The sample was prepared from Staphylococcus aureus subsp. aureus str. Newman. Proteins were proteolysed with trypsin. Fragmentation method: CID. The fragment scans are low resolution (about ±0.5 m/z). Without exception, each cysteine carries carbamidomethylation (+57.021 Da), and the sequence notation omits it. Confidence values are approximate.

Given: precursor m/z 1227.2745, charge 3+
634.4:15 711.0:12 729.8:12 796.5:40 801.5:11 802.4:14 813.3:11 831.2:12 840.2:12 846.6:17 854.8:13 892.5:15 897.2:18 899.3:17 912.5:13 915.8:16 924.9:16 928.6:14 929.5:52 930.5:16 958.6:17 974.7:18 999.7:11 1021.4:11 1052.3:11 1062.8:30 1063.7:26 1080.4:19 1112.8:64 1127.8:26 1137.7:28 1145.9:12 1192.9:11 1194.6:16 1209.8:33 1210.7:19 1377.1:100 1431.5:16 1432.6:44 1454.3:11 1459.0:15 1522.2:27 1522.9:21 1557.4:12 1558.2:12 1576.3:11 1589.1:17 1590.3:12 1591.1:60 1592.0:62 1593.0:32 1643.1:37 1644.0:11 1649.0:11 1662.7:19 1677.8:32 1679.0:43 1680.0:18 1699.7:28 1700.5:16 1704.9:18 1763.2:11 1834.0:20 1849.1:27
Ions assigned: 846.6 (y7+), 974.7 (y8+ +Q), 1137.7 (y9+ +Y), 1591.1 (y13+), 1677.8 (y14+ +S), 924.9 (y16++ +GL), 1062.8 (y18++ +FE), 1590.3 (y27++), 1662.7 (y29++ +SG), 801.5 (b7+), 929.5 (b8+ +Q), 729.8 (b13++), 915.8 (y16-H2O++), 1431.5 (y25-H2O++), 1522.2 (y26++ or b27++), 930.5 (b8+ isotope), 1592.0 (y13+ isotope)
Possible peptides:
- NIESGHYQPTTTQVFEGLSPENLYQAHQLLEK[Label:13C(6)15N(2)] - high
Modifications: a heavy SILAC label on K32 | Theoretical neutral mass: 3678.8046 Da | Precursor error: -0.8 ppm | Intensity explained: 31% | Bond coverage: 12 of 31 | Protein match: Zinc-type alcohol dehydrogenase-like protein (NWMN_2090, A0A0H3K9W7) | Species: Staphylococcus aureus | Measured neutral mass: 3678.802 Da | Order not shown by the fragments: N1-E3, S4-G5, H6-Y7, P9-Q13, F15-E16, G17-L18, P20-L23, A26-K32